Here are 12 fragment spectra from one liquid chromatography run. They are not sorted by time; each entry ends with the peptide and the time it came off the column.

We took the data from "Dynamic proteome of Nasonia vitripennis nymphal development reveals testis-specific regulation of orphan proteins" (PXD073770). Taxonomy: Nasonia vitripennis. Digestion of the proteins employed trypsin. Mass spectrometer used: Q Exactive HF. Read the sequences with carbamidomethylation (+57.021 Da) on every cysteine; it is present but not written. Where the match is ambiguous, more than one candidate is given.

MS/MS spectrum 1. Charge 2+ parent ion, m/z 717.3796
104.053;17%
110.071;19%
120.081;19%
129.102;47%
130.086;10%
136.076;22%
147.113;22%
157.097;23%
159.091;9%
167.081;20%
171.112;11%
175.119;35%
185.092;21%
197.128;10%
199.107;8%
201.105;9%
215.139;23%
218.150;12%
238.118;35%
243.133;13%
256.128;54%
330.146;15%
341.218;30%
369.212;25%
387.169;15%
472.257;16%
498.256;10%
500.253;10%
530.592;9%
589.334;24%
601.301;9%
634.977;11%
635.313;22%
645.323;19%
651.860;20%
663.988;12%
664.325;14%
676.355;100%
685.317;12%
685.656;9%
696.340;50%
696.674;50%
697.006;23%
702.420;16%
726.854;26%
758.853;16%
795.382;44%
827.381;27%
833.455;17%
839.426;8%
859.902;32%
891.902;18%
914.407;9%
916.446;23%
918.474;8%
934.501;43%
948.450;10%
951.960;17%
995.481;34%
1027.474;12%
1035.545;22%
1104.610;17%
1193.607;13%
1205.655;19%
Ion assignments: 104.053 is Imm-M | 129.102 is y1-H2O | 130.086 is y1-NH3 | 147.113 is y1 | 201.105 is a2 | 218.150 is y2 | 330.146 is b3 | 387.169 is b4 | 472.257 is a5 | 500.253 is b5 | 589.334 is y6 | 601.301 is b6 | 651.860 is y13²⁺ | 702.420 is y7 | 833.455 is y8 | 934.501 is y9 | 1104.610 is y11 | 1205.655 is y12
ID: MPTGITMIGSQVAK 99%
RT (min): 61.6

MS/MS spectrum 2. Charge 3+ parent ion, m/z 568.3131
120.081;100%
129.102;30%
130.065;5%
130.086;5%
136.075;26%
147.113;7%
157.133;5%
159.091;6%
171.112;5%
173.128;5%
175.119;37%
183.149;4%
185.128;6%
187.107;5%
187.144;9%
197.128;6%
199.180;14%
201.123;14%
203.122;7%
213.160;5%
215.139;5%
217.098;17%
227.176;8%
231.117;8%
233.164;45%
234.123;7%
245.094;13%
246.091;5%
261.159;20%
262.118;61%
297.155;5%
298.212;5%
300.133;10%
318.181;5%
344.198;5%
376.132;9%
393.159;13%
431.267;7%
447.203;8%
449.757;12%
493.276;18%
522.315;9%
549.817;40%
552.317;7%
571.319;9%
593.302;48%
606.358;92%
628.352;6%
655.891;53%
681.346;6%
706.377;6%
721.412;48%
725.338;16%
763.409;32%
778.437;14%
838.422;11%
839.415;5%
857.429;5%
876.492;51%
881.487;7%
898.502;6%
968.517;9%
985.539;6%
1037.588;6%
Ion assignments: 120.081 is Imm-F | 173.128 is IS-CO internal | 175.119 is y1 | 199.180 is II-CO internal | 201.123 is IS internal | 203.122 is MV-CO internal | 213.160 is VI internal | 227.176 is II internal | 231.117 is MV internal | 234.123 is a2 | 245.094 is b2-NH3 | 246.091 is NM internal | 262.118 is b2 | 344.198 is MVI internal | 376.132 is b3-NH3 | 393.159 is b3 | 449.757 is y7²⁺ | 493.276 is y8²⁺ | 549.817 is y9²⁺ | 606.358 is y10²⁺ | 655.891 is y11²⁺ | 721.412 is y12²⁺ | 778.437 is y13²⁺ | 881.487 is y7-NH3 | 898.502 is y7 | 968.517 is y8-NH3 | 985.539 is y8
ID: FNMVIISPILERDR 99%
Probable second peptide in the scan: FILGLPTYGR/2 at m/z 568.83, with 261.159 is b2 | 431.267 is b4 | 593.302 is y5 | 763.409 is y7 | 876.492 is y8
RT (min): 79.1

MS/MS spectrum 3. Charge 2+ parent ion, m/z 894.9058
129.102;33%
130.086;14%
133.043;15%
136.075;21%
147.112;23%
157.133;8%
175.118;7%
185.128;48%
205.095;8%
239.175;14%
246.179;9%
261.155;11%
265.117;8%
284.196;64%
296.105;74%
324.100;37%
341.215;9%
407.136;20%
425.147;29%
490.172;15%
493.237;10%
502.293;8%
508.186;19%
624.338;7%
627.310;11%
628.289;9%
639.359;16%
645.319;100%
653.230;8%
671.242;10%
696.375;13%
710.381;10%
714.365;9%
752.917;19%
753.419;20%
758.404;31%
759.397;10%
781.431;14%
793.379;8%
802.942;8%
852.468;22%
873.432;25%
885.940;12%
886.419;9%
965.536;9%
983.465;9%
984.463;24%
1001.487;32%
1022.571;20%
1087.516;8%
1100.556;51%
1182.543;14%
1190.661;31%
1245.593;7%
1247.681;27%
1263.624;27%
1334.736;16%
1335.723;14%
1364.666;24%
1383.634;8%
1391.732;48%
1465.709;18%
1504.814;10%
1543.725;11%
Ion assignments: 129.102 is y1-H2O | 130.086 is y1-NH3 | 133.043 is a1 | 136.075 is Imm-Y | 147.112 is y1 | 265.117 is YT internal | 296.105 is a2 | 324.100 is b2 | 407.136 is b3-H2O | 425.147 is b3 | 508.186 is b4-H2O | 627.310 is y6-H2O | 628.289 is y6-NH3 | 645.319 is y6 | 671.242 is b5-H2O | 758.404 is y7 | 873.432 is y8 | 984.463 is y9-NH3 | 1001.487 is y9 | 1100.556 is y10 | 1263.624 is y11 | 1364.666 is y12 | 1465.709 is y13
ID: CYTTYVQDLPNGTEK 99%
RT (min): 53.4

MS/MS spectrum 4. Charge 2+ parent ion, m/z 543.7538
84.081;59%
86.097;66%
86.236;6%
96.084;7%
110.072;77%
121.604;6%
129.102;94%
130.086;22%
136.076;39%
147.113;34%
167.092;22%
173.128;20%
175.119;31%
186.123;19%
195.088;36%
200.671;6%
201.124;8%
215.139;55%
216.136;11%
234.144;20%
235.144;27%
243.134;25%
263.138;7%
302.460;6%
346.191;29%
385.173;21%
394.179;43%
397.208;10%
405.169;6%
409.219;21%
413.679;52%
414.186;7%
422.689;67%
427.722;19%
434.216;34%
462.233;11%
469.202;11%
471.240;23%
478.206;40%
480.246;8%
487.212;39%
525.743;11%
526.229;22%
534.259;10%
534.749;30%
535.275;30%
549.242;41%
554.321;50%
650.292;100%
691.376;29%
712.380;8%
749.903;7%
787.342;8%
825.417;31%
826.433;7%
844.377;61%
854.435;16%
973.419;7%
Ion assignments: 86.097 is Imm-L/I | 110.072 is Imm-H | 167.092 is GH-CO internal | 175.119 is y1 | 195.088 is GH internal | 215.139 is a2 | 243.134 is b2 | 385.173 is y6-H2O²⁺ | 394.179 is y6²⁺ | 413.679 is y7-H2O²⁺ | 422.689 is y7²⁺ | 434.216 is y3 | 478.206 is y8-H2O²⁺ | 487.212 is y8²⁺ | 534.749 is parent-H2O²⁺ | 549.242 is y4 | 650.292 is y5 | 787.342 is y6 | 844.377 is y7 | 973.419 is y8
ID: LEGHTDCVR 99%
RT (min): 10.7

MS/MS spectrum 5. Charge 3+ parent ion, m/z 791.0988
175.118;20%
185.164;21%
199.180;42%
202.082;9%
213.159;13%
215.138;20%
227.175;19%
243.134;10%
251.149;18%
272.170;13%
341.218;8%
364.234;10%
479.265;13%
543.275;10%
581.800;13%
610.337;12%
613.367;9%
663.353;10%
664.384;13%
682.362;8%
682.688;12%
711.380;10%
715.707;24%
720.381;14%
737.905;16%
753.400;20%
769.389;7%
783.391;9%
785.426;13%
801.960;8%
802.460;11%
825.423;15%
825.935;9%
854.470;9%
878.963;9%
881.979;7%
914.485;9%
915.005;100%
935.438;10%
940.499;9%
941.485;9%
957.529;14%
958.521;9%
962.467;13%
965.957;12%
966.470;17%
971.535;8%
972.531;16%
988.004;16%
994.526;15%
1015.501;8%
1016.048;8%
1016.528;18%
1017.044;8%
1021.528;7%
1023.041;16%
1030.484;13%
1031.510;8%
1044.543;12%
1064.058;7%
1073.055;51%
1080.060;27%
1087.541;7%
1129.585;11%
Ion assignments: 175.118 is y1 | 185.164 is IV-CO internal | 199.180 is a2 | 202.082 is NS internal | 213.159 is IV internal | 215.138 is TI internal | 227.175 is b2 | 272.170 is y2 | 341.218 is b3 | 479.265 is y8²⁺ | 543.275 is b5 | 664.384 is y12²⁺ | 715.707 is y19³⁺ | 737.905 is y13²⁺ | 753.400 is y20³⁺ | 785.426 is parent-NH3³⁺ | 801.960 is y14²⁺ | 802.460 is y14²⁺ isotope | 915.005 is y16²⁺ | 940.499 is y8-NH3 | 957.529 is y8 | 972.531 is y17²⁺ | 1016.048 is y18²⁺ | 1044.543 is b9 | 1064.058 is y19-H2O²⁺ | 1073.055 is y19²⁺ | 1129.585 is y20²⁺
ID: LINSDPEKFGTIVPFTSRPPR 99%
RT (min): 62.4

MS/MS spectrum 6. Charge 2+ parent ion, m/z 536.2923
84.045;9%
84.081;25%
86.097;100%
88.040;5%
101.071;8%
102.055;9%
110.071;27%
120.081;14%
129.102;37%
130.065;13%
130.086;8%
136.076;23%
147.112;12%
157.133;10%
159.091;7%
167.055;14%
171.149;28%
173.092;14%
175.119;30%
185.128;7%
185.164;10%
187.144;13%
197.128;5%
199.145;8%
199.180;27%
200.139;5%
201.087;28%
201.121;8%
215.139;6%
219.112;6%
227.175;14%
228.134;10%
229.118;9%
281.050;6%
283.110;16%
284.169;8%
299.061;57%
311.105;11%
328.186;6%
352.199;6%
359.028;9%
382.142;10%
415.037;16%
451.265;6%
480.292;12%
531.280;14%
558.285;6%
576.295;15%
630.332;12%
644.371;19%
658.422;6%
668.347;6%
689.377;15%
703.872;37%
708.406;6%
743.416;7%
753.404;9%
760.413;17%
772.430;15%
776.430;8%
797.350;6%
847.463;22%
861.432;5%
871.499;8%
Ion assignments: 84.045 is Imm-E-H2O | 86.097 is Imm-L/I | 101.071 is Imm-Q | 102.055 is Imm-E | 173.092 is a2 | 175.119 is y1 | 201.087 is b2 | 644.371 is y5 | 772.430 is y6 | 871.499 is y7
ID: AEVQLENLR 99%
Probable second peptide in the scan: M[+15.9949]YAICGAIR/2 at m/z 535.76, with 311.105 is b2 | 382.142 is b3 | 576.295 is y5 | 689.377 is y6 | 760.413 is y7
RT (min): 43.1

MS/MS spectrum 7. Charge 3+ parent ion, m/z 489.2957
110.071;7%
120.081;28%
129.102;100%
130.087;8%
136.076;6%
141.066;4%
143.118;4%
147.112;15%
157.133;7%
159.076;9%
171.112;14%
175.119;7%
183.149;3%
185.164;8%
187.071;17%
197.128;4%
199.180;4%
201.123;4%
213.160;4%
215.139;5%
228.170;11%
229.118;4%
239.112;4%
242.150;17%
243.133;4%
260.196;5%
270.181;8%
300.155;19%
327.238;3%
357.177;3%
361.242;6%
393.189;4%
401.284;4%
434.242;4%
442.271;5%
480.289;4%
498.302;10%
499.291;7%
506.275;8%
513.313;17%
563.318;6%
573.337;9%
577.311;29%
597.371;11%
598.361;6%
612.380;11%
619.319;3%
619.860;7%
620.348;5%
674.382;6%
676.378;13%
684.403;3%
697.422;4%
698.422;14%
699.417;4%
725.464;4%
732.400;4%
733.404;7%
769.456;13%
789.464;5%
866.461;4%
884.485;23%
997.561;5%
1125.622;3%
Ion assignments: 110.071 is Imm-H | 129.102 is y1-H2O | 130.087 is y1-NH3 | 147.112 is y1 | 228.170 is b2 | 242.150 is LGA internal | 260.196 is y2 | 357.177 is GALD internal | 361.242 is y3 | 480.289 is y4-H2O | 498.302 is y4 | 499.291 is y9²⁺ | 563.318 is y11²⁺ | 597.371 is y5 | 619.860 is y12²⁺ | 697.422 is b7 | 698.422 is y6 | 769.456 is y7 | 866.461 is y8-H2O | 884.485 is y8 | 997.561 is y9 | 1125.622 is y11
ID: VKLGALDATVHTIK 99%
Probable second peptide in the scan: GELVALM[+15.9949]AR/2 at m/z 488.27, with 175.119 is y1 | 187.071 is b2 | 300.155 is b3 | 393.189 is y3 | 506.275 is y4 | 577.311 is y5 | 676.378 is y6 | 789.464 is y7
RT (min): 43.0

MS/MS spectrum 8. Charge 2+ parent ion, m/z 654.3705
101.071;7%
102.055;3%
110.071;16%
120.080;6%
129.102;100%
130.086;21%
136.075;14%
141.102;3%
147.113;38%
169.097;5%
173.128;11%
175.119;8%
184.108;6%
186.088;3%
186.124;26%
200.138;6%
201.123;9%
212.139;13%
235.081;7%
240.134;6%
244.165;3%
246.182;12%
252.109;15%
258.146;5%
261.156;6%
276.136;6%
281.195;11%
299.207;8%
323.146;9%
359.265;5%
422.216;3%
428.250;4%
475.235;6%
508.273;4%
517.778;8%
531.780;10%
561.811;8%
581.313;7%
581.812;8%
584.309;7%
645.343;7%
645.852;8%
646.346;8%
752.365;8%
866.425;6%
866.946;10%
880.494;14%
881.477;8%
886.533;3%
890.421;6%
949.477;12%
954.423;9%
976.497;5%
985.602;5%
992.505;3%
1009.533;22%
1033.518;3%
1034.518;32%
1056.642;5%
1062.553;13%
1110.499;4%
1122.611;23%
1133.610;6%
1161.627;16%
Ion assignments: 102.055 is Imm-E | 129.102 is y1-H2O | 130.086 is y1-NH3 | 136.075 is Imm-Y | 147.113 is y1 | 169.097 is b2-NH3 | 186.124 is b2 | 246.182 is y2 | 258.146 is b5²⁺ | 281.195 is b3-H2O | 299.207 is b3 | 359.265 is y3 | 428.250 is b4 | 475.235 is b8²⁺ | 531.780 is b9²⁺ | 561.811 is y9²⁺ | 581.313 is b10²⁺ | 581.812 is b10²⁺ isotope | 645.852 is parent-NH3²⁺ | 880.494 is y7 | 949.477 is b8 | 992.505 is y8-NH3 | 1009.533 is y8 | 1062.553 is b9 | 1122.611 is y9 | 1161.627 is b10
ID: GKLESYRDIVK 99%
RT (min): 29.9

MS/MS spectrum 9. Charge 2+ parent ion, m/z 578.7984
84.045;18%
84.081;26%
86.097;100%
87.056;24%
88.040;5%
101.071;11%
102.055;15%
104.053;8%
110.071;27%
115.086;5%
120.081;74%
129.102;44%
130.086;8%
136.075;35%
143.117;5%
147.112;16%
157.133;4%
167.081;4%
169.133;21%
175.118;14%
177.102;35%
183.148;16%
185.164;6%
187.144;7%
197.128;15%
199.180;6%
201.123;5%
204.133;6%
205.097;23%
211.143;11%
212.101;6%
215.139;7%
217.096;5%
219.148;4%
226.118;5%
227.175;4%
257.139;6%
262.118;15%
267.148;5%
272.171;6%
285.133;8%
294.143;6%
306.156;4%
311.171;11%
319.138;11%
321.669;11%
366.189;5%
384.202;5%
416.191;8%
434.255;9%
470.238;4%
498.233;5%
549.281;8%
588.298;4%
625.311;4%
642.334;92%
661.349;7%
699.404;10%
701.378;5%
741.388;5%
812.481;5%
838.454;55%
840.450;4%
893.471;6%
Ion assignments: 87.056 is Imm-N | 120.081 is Imm-F | 175.118 is y1 | 177.102 is a2 | 205.097 is b2 | 311.171 is NPV internal | 319.138 is b3 | 321.669 is y5²⁺ | 416.191 is b4 | 498.233 is b5-NH3 | 625.311 is y5-NH3 | 642.334 is y5 | 838.454 is y7
ID: GFNPVPSPWR 99%
RT (min): 64.2

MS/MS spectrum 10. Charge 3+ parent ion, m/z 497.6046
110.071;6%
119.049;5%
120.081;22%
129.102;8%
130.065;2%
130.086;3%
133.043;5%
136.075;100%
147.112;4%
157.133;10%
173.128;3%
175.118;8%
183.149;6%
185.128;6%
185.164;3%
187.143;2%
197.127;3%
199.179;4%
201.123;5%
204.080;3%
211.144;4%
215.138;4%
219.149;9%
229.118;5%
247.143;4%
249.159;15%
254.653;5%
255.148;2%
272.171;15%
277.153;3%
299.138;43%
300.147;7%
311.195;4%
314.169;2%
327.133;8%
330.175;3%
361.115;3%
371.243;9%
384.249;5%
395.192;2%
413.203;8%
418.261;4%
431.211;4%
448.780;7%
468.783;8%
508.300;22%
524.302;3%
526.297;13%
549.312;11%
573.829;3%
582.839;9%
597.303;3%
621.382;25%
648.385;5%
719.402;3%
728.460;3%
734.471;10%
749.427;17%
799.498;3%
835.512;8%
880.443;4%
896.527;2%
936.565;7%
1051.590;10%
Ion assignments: 110.071 is Imm-H | 136.075 is Imm-Y | 175.118 is y1 | 187.143 is TI-CO internal | 197.127 is VP internal | 201.123 is ID-CO internal | 215.138 is TI internal | 229.118 is ID internal | 249.159 is YI-CO internal | 254.653 is y4²⁺ | 255.148 is y2-NH3 | 272.171 is y2 | 277.153 is YI internal | 299.138 is a2 | 311.195 is y5²⁺ | 327.133 is b2 | 371.243 is y3 | 418.261 is y7²⁺ | 431.211 is IDTT internal | 468.783 is y8²⁺ | 508.300 is y4 | 526.297 is y9²⁺ | 573.829 is y10-H2O²⁺ | 582.839 is y10²⁺ | 621.382 is y5 | 734.471 is y6 | 835.512 is y7 | 936.565 is y8 | 1051.590 is y9
ID: YYIDTTILHVPR 99%
RT (min): 67.7

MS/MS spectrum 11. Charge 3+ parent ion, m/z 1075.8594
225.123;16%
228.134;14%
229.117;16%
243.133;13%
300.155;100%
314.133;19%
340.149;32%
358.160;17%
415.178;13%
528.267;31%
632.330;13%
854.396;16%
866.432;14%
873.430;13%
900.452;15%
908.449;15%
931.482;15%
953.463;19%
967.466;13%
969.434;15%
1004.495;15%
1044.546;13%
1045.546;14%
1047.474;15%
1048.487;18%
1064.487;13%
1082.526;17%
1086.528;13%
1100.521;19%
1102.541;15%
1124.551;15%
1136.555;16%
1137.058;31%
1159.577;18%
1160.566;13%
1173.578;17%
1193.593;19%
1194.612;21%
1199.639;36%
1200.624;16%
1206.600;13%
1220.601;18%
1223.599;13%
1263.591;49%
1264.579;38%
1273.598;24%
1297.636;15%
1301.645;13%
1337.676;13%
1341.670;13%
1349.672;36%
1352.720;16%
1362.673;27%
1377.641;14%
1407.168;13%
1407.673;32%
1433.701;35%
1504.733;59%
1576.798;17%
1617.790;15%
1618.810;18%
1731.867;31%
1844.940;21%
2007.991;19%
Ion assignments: 225.123 is EI-H2O internal | 228.134 is LN internal | 229.117 is VE internal | 243.133 is EI internal | 300.155 is b3 | 314.133 is DPT internal | 340.149 is EID-H2O internal | 358.160 is EID internal | 528.267 is b5 | 866.432 is y14²⁺ | 953.463 is y7 | 1004.495 is y16²⁺ | 1082.526 is y8-H2O | 1100.521 is y8 | 1136.555 is y18²⁺ | 1137.058 is y18²⁺ isotope | 1263.591 is y9 | 1349.672 is y22²⁺ | 1362.673 is y10 | 1407.168 is y23²⁺ | 1407.673 is y23²⁺ isotope | 1433.701 is y11 | 1504.733 is y12 | 1617.790 is y13 | 1731.867 is y14 | 1844.940 is y15 | 2007.991 is y16
ID: AVEIDPTDITYYLNIAAVYFEQKEYEK 90%
RT (min): 90.6

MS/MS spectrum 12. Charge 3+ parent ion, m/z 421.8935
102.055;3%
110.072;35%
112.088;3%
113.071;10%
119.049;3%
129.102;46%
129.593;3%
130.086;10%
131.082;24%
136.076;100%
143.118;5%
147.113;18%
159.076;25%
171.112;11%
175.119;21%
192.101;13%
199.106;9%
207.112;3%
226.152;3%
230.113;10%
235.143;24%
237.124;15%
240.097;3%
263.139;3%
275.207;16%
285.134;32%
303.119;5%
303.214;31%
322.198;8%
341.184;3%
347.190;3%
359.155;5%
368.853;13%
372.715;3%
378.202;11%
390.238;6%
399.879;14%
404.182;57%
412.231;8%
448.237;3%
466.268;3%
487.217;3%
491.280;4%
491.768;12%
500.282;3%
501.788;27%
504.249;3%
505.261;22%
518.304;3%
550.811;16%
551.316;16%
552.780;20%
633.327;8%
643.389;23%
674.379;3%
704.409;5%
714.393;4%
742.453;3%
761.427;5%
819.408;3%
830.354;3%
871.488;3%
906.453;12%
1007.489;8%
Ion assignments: 102.055 is Imm-E | 112.088 is Imm-R-NH3 | 136.076 is Imm-Y | 175.119 is y1 | 237.124 is a2 | 303.214 is y2 | 322.198 is y5²⁺ | 341.184 is PKD internal | 359.155 is TQE internal | 491.280 is y8-H2O²⁺ | 491.768 is y8-NH3²⁺ | 500.282 is y8²⁺ | 550.811 is y9²⁺ | 551.316 is y9²⁺ isotope | 643.389 is y5 | 742.453 is y6
ID: YTQEVPKDKR 99%
RT (min): 9.5